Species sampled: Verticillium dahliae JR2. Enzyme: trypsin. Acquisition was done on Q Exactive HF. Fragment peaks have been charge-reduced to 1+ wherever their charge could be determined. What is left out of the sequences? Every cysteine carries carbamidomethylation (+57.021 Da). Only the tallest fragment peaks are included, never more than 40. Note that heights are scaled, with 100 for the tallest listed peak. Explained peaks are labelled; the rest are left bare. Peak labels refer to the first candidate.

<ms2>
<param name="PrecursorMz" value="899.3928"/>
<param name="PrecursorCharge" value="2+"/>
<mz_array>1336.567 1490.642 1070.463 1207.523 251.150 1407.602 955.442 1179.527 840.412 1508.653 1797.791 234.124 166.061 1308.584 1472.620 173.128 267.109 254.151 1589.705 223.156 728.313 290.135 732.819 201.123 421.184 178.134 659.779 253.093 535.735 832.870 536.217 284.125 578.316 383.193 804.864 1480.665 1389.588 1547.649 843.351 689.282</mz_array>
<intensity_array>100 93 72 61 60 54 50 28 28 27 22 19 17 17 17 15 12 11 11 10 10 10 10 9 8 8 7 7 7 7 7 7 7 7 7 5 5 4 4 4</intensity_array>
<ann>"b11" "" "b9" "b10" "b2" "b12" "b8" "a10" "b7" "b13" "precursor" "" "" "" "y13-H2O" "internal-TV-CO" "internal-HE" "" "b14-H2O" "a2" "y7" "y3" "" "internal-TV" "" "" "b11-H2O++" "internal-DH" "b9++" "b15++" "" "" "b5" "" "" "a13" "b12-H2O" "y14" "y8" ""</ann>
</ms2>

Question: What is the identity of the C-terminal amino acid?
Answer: N (asparagine).

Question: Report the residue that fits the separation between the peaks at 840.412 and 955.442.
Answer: Subtraction gives 115.030, which matches the residue mass of aspartate (D) (115.027).

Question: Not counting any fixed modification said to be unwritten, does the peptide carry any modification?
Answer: Yes, the peptide has deamidation on N16.

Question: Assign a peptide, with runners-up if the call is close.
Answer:
* LHGNRFDDDHEATVGN[Deamidated] - 99%

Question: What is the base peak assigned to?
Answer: That peak, m/z 1336.567, is b11: the first 11 residues (LHGNRFDDDHE), charge 1+.

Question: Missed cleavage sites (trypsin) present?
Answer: 1, C-terminal to R5.

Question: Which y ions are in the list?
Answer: y3, y7, y8 and y14.

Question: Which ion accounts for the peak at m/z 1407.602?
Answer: Ion: b12. m/z: 1407.602. Corresponds to the first 12 residues (LHGNRFDDDHEA), charge 1+.